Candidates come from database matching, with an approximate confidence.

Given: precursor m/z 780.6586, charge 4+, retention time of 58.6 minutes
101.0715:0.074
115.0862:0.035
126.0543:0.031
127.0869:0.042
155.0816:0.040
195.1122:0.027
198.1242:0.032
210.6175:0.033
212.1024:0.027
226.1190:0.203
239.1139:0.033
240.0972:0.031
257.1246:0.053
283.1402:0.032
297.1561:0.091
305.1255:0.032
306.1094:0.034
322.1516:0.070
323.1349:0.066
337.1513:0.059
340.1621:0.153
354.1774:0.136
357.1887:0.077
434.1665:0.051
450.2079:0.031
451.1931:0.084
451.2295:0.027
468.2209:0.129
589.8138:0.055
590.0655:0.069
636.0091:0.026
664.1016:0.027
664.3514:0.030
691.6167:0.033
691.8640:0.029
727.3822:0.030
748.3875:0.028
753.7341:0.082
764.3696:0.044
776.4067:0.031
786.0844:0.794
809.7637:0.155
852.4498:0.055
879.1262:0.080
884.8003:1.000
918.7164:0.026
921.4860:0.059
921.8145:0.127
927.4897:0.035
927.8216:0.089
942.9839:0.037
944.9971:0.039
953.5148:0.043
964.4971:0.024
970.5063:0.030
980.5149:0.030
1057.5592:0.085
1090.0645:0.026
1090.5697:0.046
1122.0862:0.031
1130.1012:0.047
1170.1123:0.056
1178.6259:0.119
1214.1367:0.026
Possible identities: {"NPQQPQAPPAGQPQGPPRPPQGGRPSRPPQ": "very likely, 90%"}
PTMs: none
Calculated mass: 3118.5921 Da
Matched intensity: 74%
Assigned peaks: [(101.07, "Imm-Q"), (127.09, "internal-GP-CO"), (155.08, "internal-GP"), (195.11, "internal-PP"), (212.10, "b2"), (226.12, "y2-H2O"), (257.12, "internal-QQ"), (283.14, "internal-GQP"), (297.16, "internal-PQA"), (322.15, "b3-H2O"), (323.13, "b3-NH3"), (340.16, "b3"), (354.18, "internal-PQQ"), (450.21, "b4-H2O"), (451.19, "b4-NH3"), (451.23, "internal-PQQP"), (468.22, "b4"), (636.01, "y18³⁺"), (753.73, "y22³⁺"), (764.37, "b7"), (776.41, "precursor-NH3⁴⁺"), (786.08, "y23³⁺"), (809.76, "y24³⁺"), (852.45, "y25³⁺"), (884.80, "y26³⁺"), (927.49, "y27³⁺"), (927.82, "y27³⁺ iso1"), (945.00, "y18-NH3²⁺"), (953.51, "y18²⁺"), (1130.10, "y22²⁺"), (1170.11, "y23-NH3²⁺"), (1178.63, "y23²⁺"), (1214.14, "y24²⁺")]

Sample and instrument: The specimen is from Homo sapiens. Recorded for this sample: material: stimulated saliva; extract: LysC and trypsin digest; method: nano-LC C18 reversed phase, Q Exactive HF, top12 DDA HCD. Peptides were fragmented with HCD.